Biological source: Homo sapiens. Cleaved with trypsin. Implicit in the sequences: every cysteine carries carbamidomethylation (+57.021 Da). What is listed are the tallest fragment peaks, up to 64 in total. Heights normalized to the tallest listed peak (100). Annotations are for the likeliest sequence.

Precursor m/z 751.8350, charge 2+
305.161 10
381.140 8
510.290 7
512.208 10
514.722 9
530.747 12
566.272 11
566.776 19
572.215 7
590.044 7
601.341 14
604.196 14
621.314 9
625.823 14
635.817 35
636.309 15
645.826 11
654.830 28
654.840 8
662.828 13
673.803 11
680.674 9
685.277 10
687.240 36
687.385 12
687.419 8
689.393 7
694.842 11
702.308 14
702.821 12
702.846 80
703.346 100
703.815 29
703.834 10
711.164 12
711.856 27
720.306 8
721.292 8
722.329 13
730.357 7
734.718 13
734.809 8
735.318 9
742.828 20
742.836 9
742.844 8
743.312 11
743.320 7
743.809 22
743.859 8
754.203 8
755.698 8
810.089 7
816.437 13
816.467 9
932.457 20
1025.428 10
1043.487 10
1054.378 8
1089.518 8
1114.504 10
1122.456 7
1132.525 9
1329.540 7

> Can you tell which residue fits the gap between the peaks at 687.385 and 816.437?
Peak-to-peak difference 129.052; matches glutamate (E), residue mass 129.043.

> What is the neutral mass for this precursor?
1501.655 Da, which is the difference m/z − 1.00728 multiplied by 2.

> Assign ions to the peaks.
| m/z | ion |
|---|---|
| 687.385 | y5 |
| 816.437 | y6 |
| 530.747 | y8^2+ |
| 566.272 | y9^2+ |
| 572.215 | b4 |
| 687.240 | b5 |
| 1043.487 | y8-NH3 |
| 1114.504 | y9-NH3 |
| 621.314 | y10-H2O^2+ |
| 702.846 | p-H3PO4^2+ |
| 742.828 | p-H2O^2+ |
| 743.320 | p-NH3^2+ |
| 703.346 | p-H3PO4^2+ iso1 |

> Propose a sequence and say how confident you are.
Y(ph)KAEDEVQRER
Confidence: secure

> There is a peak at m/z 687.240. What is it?
mz=687.240; ion=b5; description=the first 5 residues (YKAED), charge 1+

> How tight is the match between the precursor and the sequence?
The expected m/z is 751.8354, making the error -0.5 ppm.

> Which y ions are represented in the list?
y5, y6, y8 and y9.